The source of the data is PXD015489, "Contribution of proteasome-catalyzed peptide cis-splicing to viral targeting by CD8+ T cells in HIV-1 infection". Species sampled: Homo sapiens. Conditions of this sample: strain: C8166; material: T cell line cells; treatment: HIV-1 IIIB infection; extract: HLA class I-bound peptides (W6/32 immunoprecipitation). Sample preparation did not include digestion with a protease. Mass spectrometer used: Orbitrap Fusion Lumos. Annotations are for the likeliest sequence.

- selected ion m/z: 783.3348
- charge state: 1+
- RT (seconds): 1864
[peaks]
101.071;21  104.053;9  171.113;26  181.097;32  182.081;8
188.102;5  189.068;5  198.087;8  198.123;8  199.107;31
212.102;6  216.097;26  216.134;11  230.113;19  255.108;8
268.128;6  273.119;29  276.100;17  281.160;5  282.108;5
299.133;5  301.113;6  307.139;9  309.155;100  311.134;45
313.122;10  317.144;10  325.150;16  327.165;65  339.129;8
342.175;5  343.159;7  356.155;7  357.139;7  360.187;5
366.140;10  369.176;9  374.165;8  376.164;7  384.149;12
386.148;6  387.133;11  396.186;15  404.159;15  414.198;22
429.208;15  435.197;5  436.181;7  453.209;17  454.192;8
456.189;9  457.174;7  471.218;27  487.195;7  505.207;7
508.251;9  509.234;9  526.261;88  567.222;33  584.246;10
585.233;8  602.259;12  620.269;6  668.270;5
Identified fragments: y(1) 182.081, y(2) 313.122, y(4) 457.174, y(5) 585.233, b(2) 199.107, b(3) 327.165, b(4) 414.198, b(5) 471.218, b(6) 602.259, y(5)-H2O 567.222, y(6)-H2O 668.270, b(4)-H2O 396.186, b(5)-H2O 453.209, b(5)-NH3 454.192, b(6)-H2O 584.246, a(2) 171.113, internal QSG-H2O 255.108, internal QSG 273.119, internal SGM 276.100, internal TQS-H2O 299.133, internal TQS 317.144, internal TQSG 374.165, internal QSGM 404.159, Imm-Q 101.071, Imm-M 104.053
Candidate: PTQSGMY (prob. 85%) or none of these (prob. 15%)
PTMs: none; Elemental formula: C33H50N8O12S; Precursor error: +0.8 ppm; Measured neutral mass: 782.328 Da; Order not fixed by the main ion series: P1-T2